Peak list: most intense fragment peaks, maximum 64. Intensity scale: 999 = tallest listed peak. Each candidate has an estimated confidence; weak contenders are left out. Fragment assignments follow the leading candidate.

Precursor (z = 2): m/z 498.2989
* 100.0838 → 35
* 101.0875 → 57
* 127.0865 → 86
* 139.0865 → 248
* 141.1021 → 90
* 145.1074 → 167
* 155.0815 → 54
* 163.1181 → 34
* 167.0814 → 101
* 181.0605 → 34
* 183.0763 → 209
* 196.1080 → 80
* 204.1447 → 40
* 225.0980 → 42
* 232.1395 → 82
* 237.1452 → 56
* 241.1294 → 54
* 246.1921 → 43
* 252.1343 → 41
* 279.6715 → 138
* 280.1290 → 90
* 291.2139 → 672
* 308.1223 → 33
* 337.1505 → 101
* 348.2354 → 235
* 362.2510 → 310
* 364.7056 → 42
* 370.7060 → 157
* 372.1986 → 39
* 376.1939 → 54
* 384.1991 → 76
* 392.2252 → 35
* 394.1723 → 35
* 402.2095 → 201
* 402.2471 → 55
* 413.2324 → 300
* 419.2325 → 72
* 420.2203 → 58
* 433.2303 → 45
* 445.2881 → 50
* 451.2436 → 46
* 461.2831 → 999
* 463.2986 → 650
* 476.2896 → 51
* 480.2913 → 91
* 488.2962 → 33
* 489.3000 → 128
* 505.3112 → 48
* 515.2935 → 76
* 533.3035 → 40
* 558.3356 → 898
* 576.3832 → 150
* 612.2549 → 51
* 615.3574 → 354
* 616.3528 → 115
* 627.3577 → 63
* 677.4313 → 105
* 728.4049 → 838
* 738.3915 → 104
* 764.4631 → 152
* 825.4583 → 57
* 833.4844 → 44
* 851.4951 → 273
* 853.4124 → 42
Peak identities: {"291.2139": "y1 +K[iTRAQ4plex]", "362.2510": "y2 +A", "463.2986": "y3 +T", "576.3832": "y4 +I", "677.4313": "y5 +T", "764.4631": "y6 +S", "232.1395": "b1 +[iTRAQ4plex]-S", "420.2203": "b3 +ST", "533.3035": "b4 +I", "445.2881": "y3-H2O", "402.2095": "b3-H2O", "515.2935": "b4-H2O", "204.1447": "a1", "392.2252": "a3", "505.3112": "a4", "489.3000": "prec-H2O++", "145.1074": "intact tag"}
Leading candidate: [iTRAQ4plex]-SSTITAK[iTRAQ4plex]
P(correct): 0.99
Next best: nothing close
PTMs: an iTRAQ 4-plex tag on the N-terminus and an iTRAQ 4-plex tag on K7
Elemental formula: C37[13C]6H78N10[15N]2O14
Cleavages seen: 6 of 6
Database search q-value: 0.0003
Taxon: Homo sapiens
Observed mass: 994.583 Da
Order taken from the database: none

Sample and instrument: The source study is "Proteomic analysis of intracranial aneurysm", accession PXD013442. Material from Homo sapiens was analysed. Sample details: material: brain vessel tissue; groups in itraq mix: control and three intracranial aneurysm subgroups (pooled). Protease used: trypsin. Run on LTQ Orbitrap, fragmented with HCD.